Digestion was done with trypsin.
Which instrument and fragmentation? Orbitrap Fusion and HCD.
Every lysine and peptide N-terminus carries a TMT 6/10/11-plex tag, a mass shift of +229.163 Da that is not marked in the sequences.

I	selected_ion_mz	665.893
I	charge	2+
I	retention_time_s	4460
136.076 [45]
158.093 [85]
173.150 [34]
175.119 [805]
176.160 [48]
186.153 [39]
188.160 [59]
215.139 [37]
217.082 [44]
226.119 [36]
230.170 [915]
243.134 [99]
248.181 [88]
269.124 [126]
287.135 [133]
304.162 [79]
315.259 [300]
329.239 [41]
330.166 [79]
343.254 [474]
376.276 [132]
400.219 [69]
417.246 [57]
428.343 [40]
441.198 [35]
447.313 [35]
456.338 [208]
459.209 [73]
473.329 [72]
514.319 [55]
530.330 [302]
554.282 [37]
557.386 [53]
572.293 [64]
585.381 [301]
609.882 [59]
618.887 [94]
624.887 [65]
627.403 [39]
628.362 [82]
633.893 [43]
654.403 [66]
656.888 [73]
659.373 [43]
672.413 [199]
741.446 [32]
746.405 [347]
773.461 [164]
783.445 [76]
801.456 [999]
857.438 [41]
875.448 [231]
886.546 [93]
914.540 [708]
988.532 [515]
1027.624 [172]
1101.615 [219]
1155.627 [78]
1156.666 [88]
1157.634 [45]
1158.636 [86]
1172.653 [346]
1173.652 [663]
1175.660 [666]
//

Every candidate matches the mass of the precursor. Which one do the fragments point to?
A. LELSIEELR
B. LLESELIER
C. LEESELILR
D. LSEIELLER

Candidate B.

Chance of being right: 99%
Explained peaks:
- 801.456: b5
- 230.170: tag ion
- 175.119: y1
- 914.540: b6
- 988.532: y8
- 343.254: b1
- 746.405: y6
- 530.330: y4
- 585.381: b3
- 315.259: a1
- 875.448: y7
- 456.338: b2
- 672.413: b4
- 1027.624: b7
- 773.461: a5
- 287.135: y2-17
- 243.134: internal LE
- 886.546: a6
- 1156.666: b8
- 158.093: y1-17
- 304.162: y2
- 330.166: internal LES
- 783.445: b5-18
- 459.209: internal LESE
- 656.888: p-18(2+)
- 400.219: y3-17
- 654.403: b4-18
- 417.246: y3
- 557.386: a3
- 217.082: internal ES
- 659.373: y5
- 857.438: y7-18
- 428.343: a2
- 215.139: internal LE-28